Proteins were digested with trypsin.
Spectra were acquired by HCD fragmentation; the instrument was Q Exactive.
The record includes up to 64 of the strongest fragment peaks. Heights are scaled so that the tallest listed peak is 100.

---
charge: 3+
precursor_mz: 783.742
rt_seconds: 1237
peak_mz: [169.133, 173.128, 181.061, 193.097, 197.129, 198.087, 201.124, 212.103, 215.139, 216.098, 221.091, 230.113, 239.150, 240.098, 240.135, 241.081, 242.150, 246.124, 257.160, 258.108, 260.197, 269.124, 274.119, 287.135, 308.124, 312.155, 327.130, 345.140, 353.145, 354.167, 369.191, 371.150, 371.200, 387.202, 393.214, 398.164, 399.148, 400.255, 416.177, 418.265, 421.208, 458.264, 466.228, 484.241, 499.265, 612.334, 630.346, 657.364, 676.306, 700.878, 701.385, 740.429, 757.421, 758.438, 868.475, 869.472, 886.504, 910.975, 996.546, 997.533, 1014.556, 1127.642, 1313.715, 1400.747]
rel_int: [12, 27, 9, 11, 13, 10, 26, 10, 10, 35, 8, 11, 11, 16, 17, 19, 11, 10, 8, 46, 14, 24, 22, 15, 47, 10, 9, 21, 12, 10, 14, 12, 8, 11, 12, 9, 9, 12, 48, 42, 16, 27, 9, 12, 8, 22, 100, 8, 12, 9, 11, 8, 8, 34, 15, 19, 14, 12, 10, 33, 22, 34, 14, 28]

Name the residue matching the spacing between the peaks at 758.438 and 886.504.
The spacing comes out at 128.066. That corresponds to glutamine (Q), residue mass 128.059.

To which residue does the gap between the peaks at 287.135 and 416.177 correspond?
gap=129.042; residue=glutamate (E); residue mass=129.043

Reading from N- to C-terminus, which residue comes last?
Lysine (K)

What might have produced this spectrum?
  ASQEISGYLSWLQQKPDGTIK, probability 99%

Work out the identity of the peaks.
* 260.20 = y2
* 418.27 = y4
* 630.35 = y6
* 758.44 = y7
* 886.50 = y8
* 1014.56 = y9
* 1127.64 = y10
* 1313.72 = y11
* 657.36 = y11++
* 1400.75 = y12
* 700.88 = y12++
* 757.42 = y13++
* 910.98 = y16++
* 287.14 = b3
* 416.18 = b4
* 400.26 = y4-H2O
* 201.12 = y4-NH3++
* 612.33 = y6-H2O
* 740.43 = y7-H2O
* 869.47 = y8-NH3
* 996.55 = y9-H2O
* 997.53 = y9-NH3
* 499.27 = y9-NH3++
* 269.12 = b3-H2O
* 398.16 = b4-H2O
* 399.15 = b4-NH3
* 193.10 = internal GY-CO
* 197.13 = internal TI-H2O
* 198.09 = internal SQ-H2O
* 215.14 = internal TI
* 216.10 = internal SQ
* 221.09 = internal GY
* 230.11 = internal QE-CO
* 240.10 = internal QE-H2O
* 242.15 = internal LQ
* 246.12 = internal SW-CO
* 257.16 = internal QK
* 258.11 = internal QE
* 274.12 = internal SW
* 308.12 = internal SGY
* 327.13 = internal SQE-H2O
* 345.14 = internal SQE
* 369.19 = internal LSW-H2O
* 387.20 = internal LSW
* 421.21 = internal ISGY
* 484.24 = internal PDGTI
* 701.39 = y12++ iso1

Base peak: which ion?
m/z 630.346 corresponds to y6, i.e. the last 6 residues (PDGTIK), charge 1+.